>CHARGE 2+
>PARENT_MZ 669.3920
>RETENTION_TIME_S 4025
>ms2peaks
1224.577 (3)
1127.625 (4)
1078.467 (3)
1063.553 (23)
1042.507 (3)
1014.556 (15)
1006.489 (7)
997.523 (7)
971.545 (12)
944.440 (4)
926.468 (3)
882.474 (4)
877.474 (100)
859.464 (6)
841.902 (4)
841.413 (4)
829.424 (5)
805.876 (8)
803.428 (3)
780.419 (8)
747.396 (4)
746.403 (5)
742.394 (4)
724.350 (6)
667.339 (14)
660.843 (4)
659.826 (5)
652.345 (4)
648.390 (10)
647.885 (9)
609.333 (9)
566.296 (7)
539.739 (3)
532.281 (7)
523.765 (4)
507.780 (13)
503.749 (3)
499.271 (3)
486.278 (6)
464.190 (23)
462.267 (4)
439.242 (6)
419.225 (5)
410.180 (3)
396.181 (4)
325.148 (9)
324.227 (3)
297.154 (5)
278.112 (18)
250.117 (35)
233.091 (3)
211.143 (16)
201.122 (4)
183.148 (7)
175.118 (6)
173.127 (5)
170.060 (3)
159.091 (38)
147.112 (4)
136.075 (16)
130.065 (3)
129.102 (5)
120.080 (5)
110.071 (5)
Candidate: LPIPK[Carbamyl]LEDTIR
Chance of being right: 0.40
Neutral mass: 1336.769 Da
Fragment assignments:
175.12: y(1)
746.40: y(6)
1014.56: y(8)
507.78: y(8)++
211.14: b(2)
324.23: b(3)
997.52: y(8)-NH3
499.27: y(8)-NH3++
183.15: a(2)

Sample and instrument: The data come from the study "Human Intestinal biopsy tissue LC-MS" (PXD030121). organism=Homo sapiens. Conditions of this sample: material: colon biopsy tissue; clinical group: severe ulcerative colitis; treatment: none (no infliximab history). The proteins were cleaved with trypsin. Spectra were recorded on Orbitrap Exploris 480 using HCD fragmentation.